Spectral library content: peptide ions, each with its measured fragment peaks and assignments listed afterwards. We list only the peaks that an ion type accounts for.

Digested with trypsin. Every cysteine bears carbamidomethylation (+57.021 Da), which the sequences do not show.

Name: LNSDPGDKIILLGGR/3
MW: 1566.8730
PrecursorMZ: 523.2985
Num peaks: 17
175.1190 21 y(1)
200.1393 19 a(2)
211.1073 20 b(2)-NH3
228.1339 59 b(2)
270.1092 11 DPG internal
289.1614 24 y(3)
398.2031 21 PGDK internal
402.2446 29 y(4)
413.1673 10 b(4)-NH3
511.2845 8 PGDKI internal
515.3349 33 y(5)
569.8501 100 y(11)++
628.4153 32 y(6)
670.8796 16 y(13)++
727.9028 17 y(14)++
741.5002 16 y(7)
940.4648 7 b(9)
Certainty: near certain